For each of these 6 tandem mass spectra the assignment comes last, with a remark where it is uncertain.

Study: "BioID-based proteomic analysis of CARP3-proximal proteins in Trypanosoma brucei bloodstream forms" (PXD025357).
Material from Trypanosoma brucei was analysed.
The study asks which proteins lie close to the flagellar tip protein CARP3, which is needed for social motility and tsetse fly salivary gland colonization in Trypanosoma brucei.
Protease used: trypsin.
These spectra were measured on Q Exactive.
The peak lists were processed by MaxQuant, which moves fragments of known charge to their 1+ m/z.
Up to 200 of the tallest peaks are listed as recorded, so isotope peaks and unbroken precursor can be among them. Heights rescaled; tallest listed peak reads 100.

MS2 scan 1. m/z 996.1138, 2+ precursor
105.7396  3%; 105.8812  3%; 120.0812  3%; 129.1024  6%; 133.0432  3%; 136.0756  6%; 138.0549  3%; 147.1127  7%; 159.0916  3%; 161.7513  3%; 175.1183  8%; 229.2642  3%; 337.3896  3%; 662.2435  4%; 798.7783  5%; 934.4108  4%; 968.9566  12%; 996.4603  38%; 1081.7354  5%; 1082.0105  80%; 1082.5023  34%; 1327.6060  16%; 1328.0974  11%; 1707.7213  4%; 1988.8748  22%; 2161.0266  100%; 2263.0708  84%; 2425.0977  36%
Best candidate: none found
Measured neutral mass: 1990.213 Da

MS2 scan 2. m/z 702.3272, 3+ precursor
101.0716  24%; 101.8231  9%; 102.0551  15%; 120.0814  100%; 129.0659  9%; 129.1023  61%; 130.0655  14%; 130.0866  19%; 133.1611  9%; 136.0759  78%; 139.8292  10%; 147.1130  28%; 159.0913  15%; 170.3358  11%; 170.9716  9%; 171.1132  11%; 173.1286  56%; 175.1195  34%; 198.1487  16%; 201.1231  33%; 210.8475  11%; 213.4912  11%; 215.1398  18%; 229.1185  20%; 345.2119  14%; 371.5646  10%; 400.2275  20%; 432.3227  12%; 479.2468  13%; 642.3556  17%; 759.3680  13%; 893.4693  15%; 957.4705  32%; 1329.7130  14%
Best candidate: no confident match
Measured neutral mass: 2103.960 Da

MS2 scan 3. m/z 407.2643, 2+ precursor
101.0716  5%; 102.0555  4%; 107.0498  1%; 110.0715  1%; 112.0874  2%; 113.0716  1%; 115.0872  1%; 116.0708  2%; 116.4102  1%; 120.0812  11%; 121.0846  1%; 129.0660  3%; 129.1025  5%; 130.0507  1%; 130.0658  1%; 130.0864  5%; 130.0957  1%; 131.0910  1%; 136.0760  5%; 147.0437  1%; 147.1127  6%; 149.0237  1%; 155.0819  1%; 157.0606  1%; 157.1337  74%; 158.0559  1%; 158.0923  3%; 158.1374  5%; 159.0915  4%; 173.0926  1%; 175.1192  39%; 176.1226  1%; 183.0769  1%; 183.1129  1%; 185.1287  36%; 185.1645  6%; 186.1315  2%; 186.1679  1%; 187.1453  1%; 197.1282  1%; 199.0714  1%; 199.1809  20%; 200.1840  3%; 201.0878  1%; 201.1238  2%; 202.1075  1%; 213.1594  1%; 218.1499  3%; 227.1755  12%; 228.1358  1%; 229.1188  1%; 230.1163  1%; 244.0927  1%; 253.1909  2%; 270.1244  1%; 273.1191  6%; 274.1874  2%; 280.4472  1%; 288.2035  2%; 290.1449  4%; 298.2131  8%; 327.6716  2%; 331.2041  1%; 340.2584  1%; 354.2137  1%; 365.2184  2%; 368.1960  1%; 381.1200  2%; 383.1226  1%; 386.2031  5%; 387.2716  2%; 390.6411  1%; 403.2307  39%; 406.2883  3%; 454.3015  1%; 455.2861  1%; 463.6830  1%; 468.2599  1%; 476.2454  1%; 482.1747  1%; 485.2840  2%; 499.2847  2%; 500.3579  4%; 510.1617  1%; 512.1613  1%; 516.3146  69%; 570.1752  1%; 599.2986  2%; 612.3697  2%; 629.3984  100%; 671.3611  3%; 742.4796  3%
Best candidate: ALLLLDR - 98%
Molecular formula: C37H68N10O10
Measured neutral mass: 812.514 Da
What each peak is:
| m/z | ion |
|---|---|
| 112.0874 | imm(R-NH3) |
| 157.1337 | a2 |
| 158.0923 | y1-NH3 |
| 158.1374 | a2 isotope |
| 175.1192 | y1 |
| 176.1226 | y1 isotope |
| 185.1287 | b2 |
| 186.1315 | b2 isotope |
| 199.1809 | internal LL-CO |
| 200.1840 | internal LL-CO isotope |
| 201.1238 | internal LD-CO |
| 227.1755 | internal LL |
| 229.1188 | internal LD |
| 273.1191 | y2-NH3 |
| 290.1449 | y2 |
| 298.2131 | b3 |
| 340.2584 | internal LLL |
| 386.2031 | y3-NH3 |
| 403.2307 | y3 |
| 455.2861 | internal LLLD |
| 499.2847 | y4-NH3 |
| 516.3146 | y4 |
| 612.3697 | y5-NH3 |
| 629.3984 | y5 |
| 742.4796 | y6 |

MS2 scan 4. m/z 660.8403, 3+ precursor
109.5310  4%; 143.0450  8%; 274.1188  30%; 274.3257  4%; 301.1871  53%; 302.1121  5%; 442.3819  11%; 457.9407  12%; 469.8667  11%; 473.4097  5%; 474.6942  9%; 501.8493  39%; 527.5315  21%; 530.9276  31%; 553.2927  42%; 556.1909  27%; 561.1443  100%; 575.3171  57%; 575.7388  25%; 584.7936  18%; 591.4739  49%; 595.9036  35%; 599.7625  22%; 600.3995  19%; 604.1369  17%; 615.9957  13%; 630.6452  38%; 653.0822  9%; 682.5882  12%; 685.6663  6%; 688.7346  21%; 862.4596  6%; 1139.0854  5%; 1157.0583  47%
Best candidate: no reliable match
Measured neutral mass: 1979.499 Da

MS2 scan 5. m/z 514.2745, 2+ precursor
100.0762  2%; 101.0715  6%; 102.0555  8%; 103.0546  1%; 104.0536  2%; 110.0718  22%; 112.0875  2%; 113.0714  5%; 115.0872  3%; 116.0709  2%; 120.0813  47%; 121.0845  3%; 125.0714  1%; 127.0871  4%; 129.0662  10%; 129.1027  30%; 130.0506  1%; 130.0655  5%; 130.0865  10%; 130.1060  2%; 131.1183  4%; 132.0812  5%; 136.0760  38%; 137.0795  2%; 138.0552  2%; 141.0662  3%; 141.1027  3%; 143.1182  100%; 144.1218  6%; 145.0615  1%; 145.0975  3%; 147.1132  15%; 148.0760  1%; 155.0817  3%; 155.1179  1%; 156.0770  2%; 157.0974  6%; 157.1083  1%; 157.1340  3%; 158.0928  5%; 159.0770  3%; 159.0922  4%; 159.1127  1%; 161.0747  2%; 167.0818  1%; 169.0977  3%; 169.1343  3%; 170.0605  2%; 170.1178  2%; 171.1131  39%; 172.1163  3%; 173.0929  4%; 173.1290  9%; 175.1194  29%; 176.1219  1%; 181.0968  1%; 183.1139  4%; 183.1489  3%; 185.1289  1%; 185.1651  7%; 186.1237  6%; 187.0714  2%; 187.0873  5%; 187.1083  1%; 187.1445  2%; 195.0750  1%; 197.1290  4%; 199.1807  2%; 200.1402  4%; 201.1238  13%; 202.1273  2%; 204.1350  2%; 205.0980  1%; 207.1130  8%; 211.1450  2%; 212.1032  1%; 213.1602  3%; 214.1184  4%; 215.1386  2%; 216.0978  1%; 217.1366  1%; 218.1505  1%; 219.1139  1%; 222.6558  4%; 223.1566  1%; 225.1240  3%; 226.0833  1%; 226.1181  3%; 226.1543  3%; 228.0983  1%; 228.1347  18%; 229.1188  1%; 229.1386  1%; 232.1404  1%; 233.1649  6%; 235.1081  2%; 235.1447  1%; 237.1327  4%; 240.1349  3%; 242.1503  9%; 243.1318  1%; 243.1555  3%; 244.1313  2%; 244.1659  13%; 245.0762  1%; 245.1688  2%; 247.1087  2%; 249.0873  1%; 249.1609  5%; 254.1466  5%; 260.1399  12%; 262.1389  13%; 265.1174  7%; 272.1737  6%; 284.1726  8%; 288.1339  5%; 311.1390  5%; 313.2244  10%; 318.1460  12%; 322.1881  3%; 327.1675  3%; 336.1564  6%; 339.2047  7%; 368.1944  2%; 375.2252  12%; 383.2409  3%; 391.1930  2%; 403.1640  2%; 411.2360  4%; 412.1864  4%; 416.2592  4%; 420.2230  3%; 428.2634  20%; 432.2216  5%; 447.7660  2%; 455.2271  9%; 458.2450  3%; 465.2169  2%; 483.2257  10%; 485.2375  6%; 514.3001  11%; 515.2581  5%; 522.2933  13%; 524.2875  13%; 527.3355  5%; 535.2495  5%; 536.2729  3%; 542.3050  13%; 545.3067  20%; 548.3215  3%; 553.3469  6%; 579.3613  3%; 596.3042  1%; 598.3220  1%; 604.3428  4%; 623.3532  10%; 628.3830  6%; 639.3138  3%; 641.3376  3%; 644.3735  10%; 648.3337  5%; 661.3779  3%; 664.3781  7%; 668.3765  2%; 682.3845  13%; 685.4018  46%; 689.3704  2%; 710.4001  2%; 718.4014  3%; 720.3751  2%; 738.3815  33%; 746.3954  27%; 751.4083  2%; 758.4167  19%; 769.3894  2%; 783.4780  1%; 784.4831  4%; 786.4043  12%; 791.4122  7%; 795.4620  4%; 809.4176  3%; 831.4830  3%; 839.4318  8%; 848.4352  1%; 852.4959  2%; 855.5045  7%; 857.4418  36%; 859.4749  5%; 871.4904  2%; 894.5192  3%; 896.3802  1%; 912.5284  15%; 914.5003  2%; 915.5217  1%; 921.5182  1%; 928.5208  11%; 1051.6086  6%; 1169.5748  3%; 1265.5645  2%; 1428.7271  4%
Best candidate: AVATYFIDK - 85%
Molecular formula: C49H74N10O14
Measured neutral mass: 1026.534 Da
What each peak is:
| m/z | ion |
|---|---|
| 120.0813 | imm(F) |
| 121.0845 | imm(F) isotope |
| 129.1027 | y1-H2O |
| 130.0865 | y1-NH3 |
| 136.0760 | imm(Y) |
| 137.0795 | imm(Y) isotope |
| 143.1182 | a2 |
| 144.1218 | a2 isotope |
| 147.1132 | y1 |
| 171.1131 | b2 |
| 172.1163 | b2 isotope |
| 242.1503 | b3 |
| 243.1555 | b3 isotope |
| 244.1313 | y2-H2O |
| 262.1389 | y2 |
| 318.1460 | internal ATY-H2O |
| 336.1564 | internal ATY |
| 375.2252 | y3 |
| 412.1864 | internal TYF |
| 420.2230 | y7-H2O^2 |
| 483.2257 | internal ATYF |
| 522.2933 | y4 |
| 786.4043 | y6 |
| 839.4318 | y7-H2O |
| 857.4418 | y7 |

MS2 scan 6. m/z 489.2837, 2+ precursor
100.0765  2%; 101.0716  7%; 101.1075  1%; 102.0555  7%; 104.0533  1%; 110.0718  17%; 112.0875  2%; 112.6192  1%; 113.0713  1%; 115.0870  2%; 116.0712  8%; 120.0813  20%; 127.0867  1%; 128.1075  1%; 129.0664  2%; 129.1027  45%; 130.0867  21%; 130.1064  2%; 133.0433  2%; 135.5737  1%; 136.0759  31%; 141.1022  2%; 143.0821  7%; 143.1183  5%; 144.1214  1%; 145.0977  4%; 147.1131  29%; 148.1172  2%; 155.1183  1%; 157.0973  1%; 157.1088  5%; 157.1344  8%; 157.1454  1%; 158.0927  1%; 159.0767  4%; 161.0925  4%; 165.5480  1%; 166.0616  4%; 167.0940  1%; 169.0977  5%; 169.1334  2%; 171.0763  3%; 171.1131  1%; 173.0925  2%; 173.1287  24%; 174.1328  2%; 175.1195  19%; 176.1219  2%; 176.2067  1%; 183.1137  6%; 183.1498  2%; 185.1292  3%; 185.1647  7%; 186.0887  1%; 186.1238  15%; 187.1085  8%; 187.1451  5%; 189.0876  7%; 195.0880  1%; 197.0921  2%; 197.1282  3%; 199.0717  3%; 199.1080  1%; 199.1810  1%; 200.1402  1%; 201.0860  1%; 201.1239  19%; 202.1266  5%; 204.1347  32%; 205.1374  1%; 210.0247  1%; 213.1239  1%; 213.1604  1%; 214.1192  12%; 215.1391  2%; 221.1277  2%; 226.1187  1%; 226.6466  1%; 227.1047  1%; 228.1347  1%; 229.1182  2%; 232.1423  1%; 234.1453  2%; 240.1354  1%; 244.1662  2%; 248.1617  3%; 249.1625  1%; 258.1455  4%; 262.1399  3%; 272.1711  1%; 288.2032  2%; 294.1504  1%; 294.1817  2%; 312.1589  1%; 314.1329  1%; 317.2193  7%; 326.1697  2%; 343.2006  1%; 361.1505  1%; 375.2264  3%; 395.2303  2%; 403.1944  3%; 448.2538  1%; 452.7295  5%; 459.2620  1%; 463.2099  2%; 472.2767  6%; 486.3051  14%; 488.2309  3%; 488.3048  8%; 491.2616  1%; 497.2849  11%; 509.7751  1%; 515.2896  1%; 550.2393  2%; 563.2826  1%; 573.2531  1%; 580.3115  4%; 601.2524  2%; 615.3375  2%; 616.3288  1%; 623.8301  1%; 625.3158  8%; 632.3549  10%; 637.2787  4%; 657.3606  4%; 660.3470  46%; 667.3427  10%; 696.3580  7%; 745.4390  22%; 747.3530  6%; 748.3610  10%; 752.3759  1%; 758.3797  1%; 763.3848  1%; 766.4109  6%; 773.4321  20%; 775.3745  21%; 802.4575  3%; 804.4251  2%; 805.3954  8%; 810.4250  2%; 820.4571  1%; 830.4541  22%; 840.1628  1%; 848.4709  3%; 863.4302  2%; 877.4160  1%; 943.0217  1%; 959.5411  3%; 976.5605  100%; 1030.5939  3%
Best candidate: no reliable match
Measured neutral mass: 976.553 Da